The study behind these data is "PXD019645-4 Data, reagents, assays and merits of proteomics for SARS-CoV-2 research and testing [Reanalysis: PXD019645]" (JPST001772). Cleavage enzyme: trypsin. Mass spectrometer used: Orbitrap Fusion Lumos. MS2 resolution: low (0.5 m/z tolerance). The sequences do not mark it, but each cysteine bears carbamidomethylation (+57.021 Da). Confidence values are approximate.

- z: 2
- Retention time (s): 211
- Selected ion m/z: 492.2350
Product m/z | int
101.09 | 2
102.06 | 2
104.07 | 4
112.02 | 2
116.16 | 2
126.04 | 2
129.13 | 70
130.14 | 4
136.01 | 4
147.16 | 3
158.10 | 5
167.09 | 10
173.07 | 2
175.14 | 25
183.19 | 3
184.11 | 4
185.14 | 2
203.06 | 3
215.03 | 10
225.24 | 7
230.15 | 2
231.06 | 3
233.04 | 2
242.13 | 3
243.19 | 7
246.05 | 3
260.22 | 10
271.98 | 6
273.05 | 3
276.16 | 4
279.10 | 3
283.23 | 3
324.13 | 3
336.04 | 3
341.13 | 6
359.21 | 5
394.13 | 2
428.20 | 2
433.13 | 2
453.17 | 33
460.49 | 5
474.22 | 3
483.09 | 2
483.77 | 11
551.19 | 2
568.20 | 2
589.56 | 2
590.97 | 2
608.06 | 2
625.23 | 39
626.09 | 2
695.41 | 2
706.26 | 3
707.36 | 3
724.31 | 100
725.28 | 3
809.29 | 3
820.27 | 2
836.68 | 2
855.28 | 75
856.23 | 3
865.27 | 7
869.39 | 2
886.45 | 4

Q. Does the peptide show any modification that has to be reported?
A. Negative.

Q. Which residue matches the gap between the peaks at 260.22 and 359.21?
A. Gap: 98.99 | Match: valine (V) | Residue mass: 99.07

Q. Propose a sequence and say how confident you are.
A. KMVGDYDR
Certainty: 99%
Alternatives: none

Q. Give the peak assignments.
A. a1 101.09 | imm. M 104.07 | imm. Y 136.01 | y1-NH3 158.10 | y1 175.14 | b2-H2O 242.13 | b2-NH3 243.19 | b2 260.22 | b3-H2O 341.13 | b3 359.21 | y7(2+) 428.20 | y3 453.17 | y4 568.20 | y5 625.23 | y5 M+1 626.09 | y6-H2O 706.26 | y6-NH3 707.36 | y6 724.31 | y6 M+1 725.28 | b7 809.29 | y7 855.28 | y7 M+1 856.23